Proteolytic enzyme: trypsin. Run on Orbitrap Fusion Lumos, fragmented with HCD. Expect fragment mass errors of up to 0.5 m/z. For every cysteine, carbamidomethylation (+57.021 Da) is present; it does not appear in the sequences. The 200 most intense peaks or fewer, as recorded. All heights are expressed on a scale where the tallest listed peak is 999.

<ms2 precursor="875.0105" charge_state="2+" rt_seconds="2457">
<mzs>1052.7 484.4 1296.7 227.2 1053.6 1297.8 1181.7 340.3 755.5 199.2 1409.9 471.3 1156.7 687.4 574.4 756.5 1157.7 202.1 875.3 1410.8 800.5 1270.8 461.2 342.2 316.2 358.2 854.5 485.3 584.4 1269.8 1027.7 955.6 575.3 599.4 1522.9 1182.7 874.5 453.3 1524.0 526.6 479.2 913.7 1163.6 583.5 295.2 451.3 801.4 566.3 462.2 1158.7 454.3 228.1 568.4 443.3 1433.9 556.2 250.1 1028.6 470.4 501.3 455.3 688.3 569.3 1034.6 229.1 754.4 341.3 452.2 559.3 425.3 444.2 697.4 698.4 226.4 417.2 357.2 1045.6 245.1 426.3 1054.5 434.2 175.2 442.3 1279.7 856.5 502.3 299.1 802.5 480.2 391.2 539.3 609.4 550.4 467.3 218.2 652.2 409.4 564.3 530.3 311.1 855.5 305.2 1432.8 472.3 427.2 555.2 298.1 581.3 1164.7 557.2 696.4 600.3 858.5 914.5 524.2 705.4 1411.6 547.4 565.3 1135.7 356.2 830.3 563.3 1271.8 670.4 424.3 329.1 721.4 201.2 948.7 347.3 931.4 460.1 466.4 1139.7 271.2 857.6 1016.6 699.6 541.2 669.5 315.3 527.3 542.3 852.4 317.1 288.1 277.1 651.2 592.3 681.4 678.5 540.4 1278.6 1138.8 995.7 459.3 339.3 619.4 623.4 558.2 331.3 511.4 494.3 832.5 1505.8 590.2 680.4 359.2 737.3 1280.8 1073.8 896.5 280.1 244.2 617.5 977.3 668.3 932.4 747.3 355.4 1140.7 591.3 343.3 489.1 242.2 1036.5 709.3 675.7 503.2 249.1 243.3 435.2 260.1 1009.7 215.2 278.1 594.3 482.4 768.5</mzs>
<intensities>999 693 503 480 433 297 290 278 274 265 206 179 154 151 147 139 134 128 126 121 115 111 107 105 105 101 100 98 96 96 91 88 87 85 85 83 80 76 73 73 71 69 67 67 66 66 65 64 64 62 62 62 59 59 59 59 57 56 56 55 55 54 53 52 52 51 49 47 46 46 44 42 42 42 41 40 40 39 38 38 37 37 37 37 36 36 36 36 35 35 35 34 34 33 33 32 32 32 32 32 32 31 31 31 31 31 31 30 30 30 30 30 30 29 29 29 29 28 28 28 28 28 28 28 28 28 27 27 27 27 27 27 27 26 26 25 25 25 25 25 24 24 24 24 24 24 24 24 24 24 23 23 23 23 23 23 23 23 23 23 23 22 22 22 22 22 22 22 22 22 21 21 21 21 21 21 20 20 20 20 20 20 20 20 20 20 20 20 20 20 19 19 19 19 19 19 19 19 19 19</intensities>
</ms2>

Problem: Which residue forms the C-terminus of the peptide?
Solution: The residue is arginine (R).

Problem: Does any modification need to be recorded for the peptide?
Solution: No, nothing to report.

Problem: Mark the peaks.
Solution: 1052.7 [y10], 484.4 [y4], 1296.7 [y12], 227.2 [b2], 1053.6 [y10 iso1], 1297.8 [y12 iso1], 1181.7 [y11], 340.3 [b3], 755.5 [y7], 199.2 [a2], 1409.9 [y13], 756.5 [y7 iso1], 1410.8 [y13 iso1], 854.5 [y8], 485.3 [y4 iso1], 955.6 [y9], 599.4 [y5], 1522.9 [y14], 1182.7 [y11 iso1], 1524.0 [y14 iso1], 568.4 [b5], 697.4 [b6], 175.2 [y1], 550.4 [b5-H2O], 467.3 [y4-NH3], 855.5 [y8 iso1], 581.3 [y5-H2O], 600.3 [y5 iso1], 271.2 [y2-NH3], 669.5 [a6], 681.4 [y6-NH3]

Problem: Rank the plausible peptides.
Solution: LLLLDEPTVGVDPVLR (prob. 99%)

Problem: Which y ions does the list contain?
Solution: y1, y4, y5, y7, y8, y9, y10, y11, y12, y13 and y14.

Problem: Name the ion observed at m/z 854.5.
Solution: m/z: 854.5 | Ion: y8 | Description: the last 8 residues (VGVDPVLR), charge 1+